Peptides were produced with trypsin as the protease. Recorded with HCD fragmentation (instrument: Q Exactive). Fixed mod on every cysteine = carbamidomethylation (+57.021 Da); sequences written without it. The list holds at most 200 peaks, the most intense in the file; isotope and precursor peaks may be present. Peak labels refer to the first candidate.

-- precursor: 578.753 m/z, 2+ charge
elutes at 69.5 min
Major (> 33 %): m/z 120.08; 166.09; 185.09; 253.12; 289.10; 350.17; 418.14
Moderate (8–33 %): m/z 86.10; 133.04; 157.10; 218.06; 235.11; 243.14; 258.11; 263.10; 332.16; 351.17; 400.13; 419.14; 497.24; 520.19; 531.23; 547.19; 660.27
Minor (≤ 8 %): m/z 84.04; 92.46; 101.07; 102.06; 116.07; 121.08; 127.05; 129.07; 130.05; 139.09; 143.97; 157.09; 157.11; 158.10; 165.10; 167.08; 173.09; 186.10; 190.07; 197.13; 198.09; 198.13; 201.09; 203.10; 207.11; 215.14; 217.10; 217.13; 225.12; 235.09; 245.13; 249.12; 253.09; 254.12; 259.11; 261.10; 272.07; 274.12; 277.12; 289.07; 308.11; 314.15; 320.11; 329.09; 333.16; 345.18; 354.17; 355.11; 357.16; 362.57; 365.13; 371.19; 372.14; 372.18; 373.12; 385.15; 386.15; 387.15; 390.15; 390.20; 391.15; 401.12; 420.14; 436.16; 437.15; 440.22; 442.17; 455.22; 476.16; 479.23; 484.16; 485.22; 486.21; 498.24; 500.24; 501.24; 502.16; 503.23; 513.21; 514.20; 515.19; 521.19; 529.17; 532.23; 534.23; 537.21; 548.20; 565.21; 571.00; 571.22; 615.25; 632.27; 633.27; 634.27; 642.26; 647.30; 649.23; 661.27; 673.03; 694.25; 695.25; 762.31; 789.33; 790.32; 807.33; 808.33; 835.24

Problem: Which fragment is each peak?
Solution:
  166.09 y1
  253.12 y2
  350.17 y3
  497.24 y4
  218.06 b2
  289.10 b3
  418.14 b4
  531.23 b5
  660.27 b6
  807.33 b7
  235.11 y2-H2O
  332.16 y3-H2O
  479.23 y4-H2O
  400.13 b4-H2O
  513.21 b5-H2O
  642.26 b6-H2O
  789.33 b7-H2O
  133.04 a1
  190.07 a2
  261.10 a3
  390.15 a4
  503.23 a5
  632.27 a6
  101.07 int GA-CO
  129.07 int GA
  157.10 int PS-CO
  167.08 int PS-H2O
  173.09 int AE-CO
  185.09 int PS
  201.09 int AE
  215.14 int EI-CO
  217.13 int FP-CO
  225.12 int EI-H2O
  243.14 int EI
  245.13 int FP
  249.12 int EF-CO
  258.11 int GAE
  259.11 int EF-H2O
  277.12 int EF
  354.17 int EIE-H2O
  371.19 int GAEI
  372.18 int EIE
  84.04 immonium E-H2O
  86.10 immonium L/I
  102.06 immonium E
  120.08 immonium F
  121.08 immonium F isotope
  158.10 int PS-CO isotope
  186.10 int PS isotope
  254.12 y2 isotope
  333.16 y3-H2O isotope
  351.17 y3 isotope
  419.14 b4 isotope
  420.14 b4 2nd isotope
  498.24 y4 isotope
  532.23 b5 isotope
  661.27 b6 isotope
  808.33 b7 isotope

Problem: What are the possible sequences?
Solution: CGAEIEFPSF (0.99)

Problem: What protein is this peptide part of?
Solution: Ribonuclease 1 (RNS1, P42813, Arabidopsis thaliana), residues 221 to 230 (other genes whose proteins hold it: 3).